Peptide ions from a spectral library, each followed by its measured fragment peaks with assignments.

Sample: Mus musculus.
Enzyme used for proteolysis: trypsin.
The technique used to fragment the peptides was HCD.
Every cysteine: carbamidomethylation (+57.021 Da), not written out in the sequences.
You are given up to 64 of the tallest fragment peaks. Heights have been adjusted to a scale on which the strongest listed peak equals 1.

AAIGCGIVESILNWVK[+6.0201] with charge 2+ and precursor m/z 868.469
101.07=0.24 | 102.06=0.22 (immonium E) | 104.05=0.26 | 110.07=0.46 | 115.09=0.15 (a2) | 120.08=1.00 | 129.10=0.60 | 130.07=0.12
133.04=0.15 (immonium C(cam)) | 135.12=0.67 (y1-H2O) | 136.08=0.59 | 136.11=0.12 (y1-NH3) | 143.08=0.17 (b2) | 143.12=0.17 | 147.11=0.13 | 153.13=0.34 (y1)
155.08=0.17 | 157.13=0.12 | 159.08=0.16 | 159.09=0.42 (immonium W) | 171.11=0.16 | 173.13=0.43 | 175.12=0.15 | 183.11=0.11
183.15=0.25 | 184.07=0.12 | 185.09=0.10 | 185.16=0.12 | 197.13=0.14 | 199.18=0.15 | 201.12=0.47 | 211.14=0.25
212.10=0.12 | 213.09=0.13 | 215.14=0.24 | 217.08=0.10 | 218.06=0.20 | 227.10=0.13 | 228.13=0.17 | 229.12=0.16
240.13=0.12 | 242.15=0.22 (internal-AIG) | 243.13=0.15 | 252.20=0.14 (y2) | 256.17=0.13 (b3) | 258.14=0.13 | 275.08=0.24 (internal-GCG) | 277.12=0.12
305.57=0.31 | 310.21=0.11 | 313.19=0.15 (b4) | 331.14=0.20 (internal-IGC) | 360.13=0.11 | 388.16=0.16 (internal-IGCG) | 438.28=0.19 (y3) | 530.24=0.16 (b6)
552.32=0.20 (y4) | 615.33=0.13 | 665.41=0.23 (y5) | 865.53=0.21 (y7) | 994.57=0.26 (y8) | 1093.63=0.51 (y9) | 1263.74=0.19 (y11) | 1480.78=0.16 (y13)
ID confidence: 0.90